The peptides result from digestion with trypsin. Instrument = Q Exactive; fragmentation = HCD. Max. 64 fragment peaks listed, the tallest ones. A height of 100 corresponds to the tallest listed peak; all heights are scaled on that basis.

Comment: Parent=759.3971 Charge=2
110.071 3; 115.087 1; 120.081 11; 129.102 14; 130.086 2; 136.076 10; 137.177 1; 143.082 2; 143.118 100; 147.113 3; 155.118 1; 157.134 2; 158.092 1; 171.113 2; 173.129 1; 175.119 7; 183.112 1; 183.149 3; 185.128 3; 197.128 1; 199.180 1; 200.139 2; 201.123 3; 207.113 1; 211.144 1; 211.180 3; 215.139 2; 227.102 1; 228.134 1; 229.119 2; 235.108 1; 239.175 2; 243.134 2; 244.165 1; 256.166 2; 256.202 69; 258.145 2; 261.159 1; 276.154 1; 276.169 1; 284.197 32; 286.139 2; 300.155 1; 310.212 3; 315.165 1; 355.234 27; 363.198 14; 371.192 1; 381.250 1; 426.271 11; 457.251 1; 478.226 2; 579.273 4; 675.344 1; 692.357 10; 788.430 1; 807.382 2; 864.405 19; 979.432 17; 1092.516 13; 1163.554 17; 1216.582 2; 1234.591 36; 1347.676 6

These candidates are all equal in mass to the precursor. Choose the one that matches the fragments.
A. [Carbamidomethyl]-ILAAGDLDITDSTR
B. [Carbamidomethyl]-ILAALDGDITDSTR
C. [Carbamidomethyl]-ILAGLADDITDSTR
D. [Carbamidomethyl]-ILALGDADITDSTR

Answer: B, [Carbamidomethyl]-ILAALDGDITDSTR. A count of matched b and y ions gives 15 for A, 17 for B, 13 for C and 13 for D.

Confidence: 85%
Ion assignments:
* 175.12 = y1
* 276.17 = y2
* 363.20 = y3
* 478.23 = y4
* 579.27 = y5
* 692.36 = y6
* 807.38 = y7
* 864.41 = y8
* 979.43 = y9
* 1092.52 = y10
* 1163.55 = y11
* 1234.59 = y12
* 1347.68 = y13
* 171.11 = b1
* 284.20 = b2
* 355.23 = b3
* 426.27 = b4
* 158.09 = y1-NH3
* 1216.58 = y12-H2O
* 143.12 = a1
* 256.20 = a2
* 115.09 = internal-AA-CO
* 143.08 = internal-AA
* 157.13 = internal-LA-CO
* 185.13 = internal-LA
* 197.13 = internal-IT-H2O
* 201.12 = internal-LD-CO
* 215.14 = internal-IT
* 229.12 = internal-LD
* 256.17 = internal-LAA
* 286.14 = internal-LDG
* 300.16 = internal-ALD
* 371.19 = internal-AALD